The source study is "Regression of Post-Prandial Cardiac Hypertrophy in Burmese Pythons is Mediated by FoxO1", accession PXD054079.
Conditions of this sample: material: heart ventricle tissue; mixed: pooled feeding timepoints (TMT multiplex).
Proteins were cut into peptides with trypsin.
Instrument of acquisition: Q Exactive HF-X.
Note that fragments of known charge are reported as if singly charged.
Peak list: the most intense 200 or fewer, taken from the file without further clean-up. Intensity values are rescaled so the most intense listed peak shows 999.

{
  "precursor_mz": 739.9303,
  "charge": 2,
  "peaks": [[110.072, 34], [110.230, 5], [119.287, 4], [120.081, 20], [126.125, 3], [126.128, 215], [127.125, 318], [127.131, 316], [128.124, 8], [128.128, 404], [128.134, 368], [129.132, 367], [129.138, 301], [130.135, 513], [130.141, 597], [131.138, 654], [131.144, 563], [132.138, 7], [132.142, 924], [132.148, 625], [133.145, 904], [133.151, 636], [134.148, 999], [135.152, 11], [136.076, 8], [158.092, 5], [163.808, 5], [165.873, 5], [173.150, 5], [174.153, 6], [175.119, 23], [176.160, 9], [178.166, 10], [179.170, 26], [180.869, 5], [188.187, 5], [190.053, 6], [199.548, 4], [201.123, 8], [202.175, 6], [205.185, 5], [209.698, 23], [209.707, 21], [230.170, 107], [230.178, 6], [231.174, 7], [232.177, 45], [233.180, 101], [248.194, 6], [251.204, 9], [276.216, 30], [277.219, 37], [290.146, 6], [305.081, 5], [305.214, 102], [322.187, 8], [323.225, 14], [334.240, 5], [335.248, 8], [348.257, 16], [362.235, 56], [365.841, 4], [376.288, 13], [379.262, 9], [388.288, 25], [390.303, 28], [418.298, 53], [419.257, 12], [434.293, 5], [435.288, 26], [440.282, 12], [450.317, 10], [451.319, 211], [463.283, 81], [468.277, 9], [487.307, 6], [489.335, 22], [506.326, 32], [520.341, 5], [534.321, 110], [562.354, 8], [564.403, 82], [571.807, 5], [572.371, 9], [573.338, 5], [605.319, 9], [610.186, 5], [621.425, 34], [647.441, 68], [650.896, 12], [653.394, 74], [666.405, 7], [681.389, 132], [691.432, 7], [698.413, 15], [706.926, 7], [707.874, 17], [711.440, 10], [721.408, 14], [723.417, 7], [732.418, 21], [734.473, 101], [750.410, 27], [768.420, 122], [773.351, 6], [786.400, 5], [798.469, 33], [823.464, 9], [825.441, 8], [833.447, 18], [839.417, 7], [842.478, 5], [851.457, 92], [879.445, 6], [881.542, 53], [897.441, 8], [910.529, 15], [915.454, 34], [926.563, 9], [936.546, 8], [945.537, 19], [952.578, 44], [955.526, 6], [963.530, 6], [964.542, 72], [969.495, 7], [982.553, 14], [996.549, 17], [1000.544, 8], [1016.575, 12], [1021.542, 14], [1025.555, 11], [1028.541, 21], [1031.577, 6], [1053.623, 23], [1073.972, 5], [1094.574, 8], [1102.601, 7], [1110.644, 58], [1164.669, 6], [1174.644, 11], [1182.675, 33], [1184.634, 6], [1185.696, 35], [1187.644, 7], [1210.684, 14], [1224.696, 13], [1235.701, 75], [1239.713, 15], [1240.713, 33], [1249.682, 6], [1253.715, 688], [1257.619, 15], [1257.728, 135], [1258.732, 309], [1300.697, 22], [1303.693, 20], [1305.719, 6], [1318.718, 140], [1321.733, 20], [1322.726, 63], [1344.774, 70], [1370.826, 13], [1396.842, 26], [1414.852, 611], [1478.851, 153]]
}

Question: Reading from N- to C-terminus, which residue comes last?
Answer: Lysine, i.e. K.

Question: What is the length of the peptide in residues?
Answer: The peptide is 8 residues long.

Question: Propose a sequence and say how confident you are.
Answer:
#1 (tmtpro)-GTAFSM(ox)LK(tmtpro) (very high, 99%)

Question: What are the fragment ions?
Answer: {"134.148": "reporter ion", "132.142": "reporter ion", "133.145": "reporter ion", "131.138": "reporter ion", "133.151": "reporter ion", "132.148": "reporter ion", "130.141": "reporter ion", "131.144": "reporter ion", "130.135": "reporter ion", "128.128": "reporter ion", "128.134": "reporter ion", "129.132": "reporter ion", "127.125": "reporter ion", "127.131": "reporter ion", "129.138": "reporter ion", "126.128": "reporter ion", "451.319": "y1", "1478.851": "prec", "681.389": "b4", "768.420": "b5", "534.321": "b3", "305.214": "cleaved tag", "734.473": "y4-CH4SO", "851.457": "b6-CH4SO", "564.403": "y2", "463.283": "b2", "653.394": "a4", "964.542": "b7-CH4SO", "647.441": "y3-CH4SO", "362.235": "b1", "881.542": "y5-CH4SO", "952.578": "y6-CH4SO", "915.454": "b6", "798.469": "y4", "506.326": "a3", "750.410": "b5-H2O", "435.288": "a2", "1053.623": "y7-CH4SO", "1028.541": "b7", "120.081": "immonium F", "945.537": "y5", "1016.575": "y6", "135.152": "reporter ion", "711.440": "y3", "1000.544": "a7", "897.441": "b6-H2O", "128.124": "reporter ion", "132.138": "reporter ion", "334.240": "a1", "434.293": "y1-NH3", "126.125": "reporter ion"}

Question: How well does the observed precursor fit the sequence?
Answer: theoretical_mz=739.9303; error=0.0 ppm.

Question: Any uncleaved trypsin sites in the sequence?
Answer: No missed sites.